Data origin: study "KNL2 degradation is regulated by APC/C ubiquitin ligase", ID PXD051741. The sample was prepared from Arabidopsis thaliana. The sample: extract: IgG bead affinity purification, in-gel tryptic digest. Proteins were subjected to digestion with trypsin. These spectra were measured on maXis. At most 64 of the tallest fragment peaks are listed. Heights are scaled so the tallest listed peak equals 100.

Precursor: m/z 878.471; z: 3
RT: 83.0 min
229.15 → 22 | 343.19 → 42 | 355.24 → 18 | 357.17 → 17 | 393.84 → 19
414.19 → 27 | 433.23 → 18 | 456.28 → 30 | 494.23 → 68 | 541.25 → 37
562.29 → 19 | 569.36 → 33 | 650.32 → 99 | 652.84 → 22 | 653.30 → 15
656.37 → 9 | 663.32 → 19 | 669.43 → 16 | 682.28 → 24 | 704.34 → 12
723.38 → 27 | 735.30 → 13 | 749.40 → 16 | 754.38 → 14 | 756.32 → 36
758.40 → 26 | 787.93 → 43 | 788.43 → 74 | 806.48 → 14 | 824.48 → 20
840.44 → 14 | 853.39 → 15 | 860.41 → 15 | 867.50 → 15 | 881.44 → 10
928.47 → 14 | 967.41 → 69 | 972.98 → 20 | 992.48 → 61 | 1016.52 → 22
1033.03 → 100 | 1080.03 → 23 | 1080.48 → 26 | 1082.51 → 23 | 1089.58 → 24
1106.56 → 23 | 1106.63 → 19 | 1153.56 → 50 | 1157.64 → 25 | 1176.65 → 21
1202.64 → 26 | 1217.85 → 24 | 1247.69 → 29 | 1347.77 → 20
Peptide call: TQLLIPFAPHILQFLDSIYM[Oxidation]EK 60%
Observed mass: 2632.391 Da
Fragment annotation: b3 343.19, internal QLL 355.24, b4 456.28, b5 569.36, y12-H2O++ 749.40, y12++ 758.40, b8-NH3 867.50, y17++ 1033.03, y18++ 1089.58, y20++ 1202.64